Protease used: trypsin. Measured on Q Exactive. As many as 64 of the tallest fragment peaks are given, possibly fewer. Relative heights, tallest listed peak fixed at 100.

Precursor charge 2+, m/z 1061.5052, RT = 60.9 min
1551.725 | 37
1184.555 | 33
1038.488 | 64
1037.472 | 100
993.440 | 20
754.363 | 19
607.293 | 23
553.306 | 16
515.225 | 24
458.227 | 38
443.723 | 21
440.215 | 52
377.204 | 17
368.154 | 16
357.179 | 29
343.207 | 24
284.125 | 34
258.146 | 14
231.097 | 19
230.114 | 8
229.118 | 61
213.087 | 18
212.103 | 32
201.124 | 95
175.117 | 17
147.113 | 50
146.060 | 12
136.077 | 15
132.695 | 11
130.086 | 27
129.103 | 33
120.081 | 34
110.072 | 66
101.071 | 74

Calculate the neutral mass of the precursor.
Neutral mass: 2120.996 Da; formula: (m/z − 1.00728) × 2.

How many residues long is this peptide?
Residues: 18.

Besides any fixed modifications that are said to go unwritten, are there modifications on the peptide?
No, none.

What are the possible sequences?
* DLQTITEHFPADFTETEK [firm, 99%]

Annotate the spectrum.
101.07 -> imm(Q); 110.07 -> imm(H); 120.08 -> imm(F); 129.10 -> y1-H2O; 130.09 -> y1-NH3; 147.11 -> y1; 201.12 -> a2; 212.10 -> int QT-H2O; 213.09 -> int TE-H2O; 229.12 -> b2; 230.11 -> int QT; 231.10 -> int TE; 258.15 -> y2-H2O; 284.13 -> int PAD; 357.18 -> b3; 368.15 -> int TEH; 377.20 -> y3; 440.22 -> b4-H2O; 458.23 -> b4; 515.23 -> int TEHF; 553.31 -> b5-H2O; 607.29 -> y5; 754.36 -> y6; 1037.47 -> y9; 1184.56 -> y10; 1551.73 -> y13